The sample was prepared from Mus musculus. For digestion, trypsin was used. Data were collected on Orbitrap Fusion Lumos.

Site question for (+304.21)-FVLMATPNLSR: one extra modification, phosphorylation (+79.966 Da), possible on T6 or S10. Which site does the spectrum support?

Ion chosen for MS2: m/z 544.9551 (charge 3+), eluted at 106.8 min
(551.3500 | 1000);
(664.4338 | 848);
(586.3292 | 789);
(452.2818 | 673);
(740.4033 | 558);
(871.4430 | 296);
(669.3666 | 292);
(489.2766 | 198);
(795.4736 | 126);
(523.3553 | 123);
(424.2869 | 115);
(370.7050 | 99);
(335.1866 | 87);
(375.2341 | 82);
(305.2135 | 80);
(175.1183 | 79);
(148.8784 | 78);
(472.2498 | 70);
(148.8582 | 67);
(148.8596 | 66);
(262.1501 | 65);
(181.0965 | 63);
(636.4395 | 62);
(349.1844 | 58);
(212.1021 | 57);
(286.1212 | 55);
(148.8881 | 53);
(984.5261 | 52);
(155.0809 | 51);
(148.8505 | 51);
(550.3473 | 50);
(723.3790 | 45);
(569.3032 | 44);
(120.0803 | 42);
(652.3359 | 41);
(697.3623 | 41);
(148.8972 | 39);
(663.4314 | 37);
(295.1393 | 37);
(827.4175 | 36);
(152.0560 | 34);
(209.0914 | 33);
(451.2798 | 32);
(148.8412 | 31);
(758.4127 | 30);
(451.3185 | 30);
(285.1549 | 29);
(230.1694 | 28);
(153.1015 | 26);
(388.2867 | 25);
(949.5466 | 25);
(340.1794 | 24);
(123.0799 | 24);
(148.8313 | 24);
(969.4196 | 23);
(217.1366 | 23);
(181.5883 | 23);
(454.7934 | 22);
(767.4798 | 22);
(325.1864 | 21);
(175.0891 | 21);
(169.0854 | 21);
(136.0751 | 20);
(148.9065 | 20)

The residue carrying it is T6: (+304.21)-FVLMAT(+79.97)PNLSR. On the basis of y(3) at 375.2341, y(4) at 489.2766 and y(5) at 586.3292, the site that fits is T6, not S10.

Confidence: high
Explained peaks: 551.3500 [b(2)], 664.4338 [b(3)], 586.3292 [y(5)], 452.2818 [b(1)], 740.4033 [y(7)-H3PO4], 871.4430 [y(8)-H3PO4], 669.3666 [y(6)-H3PO4], 489.2766 [y(4)], 795.4736 [b(4)], 523.3553 [a(2)], 424.2869 [a(1)], 370.7050 [y(7)-H3PO4++], 335.1866 [y(6)-H3PO4++], 375.2341 [y(3)], 305.2135 [intact tag], 175.1183 [y(1)], 472.2498 [y(4)-NH3], 262.1501 [y(2)], 636.4395 [a(3)], 212.1021 [PN internal], 984.5261 [y(9)-H3PO4], 569.3032 [y(5)-NH3], 120.0803 [immonium F], 285.1549 [y(5)-NH3++], 949.5466 [b(6)-H3PO4], 969.4196 [y(8)], 767.4798 [a(4)], 325.1864 [PNL internal]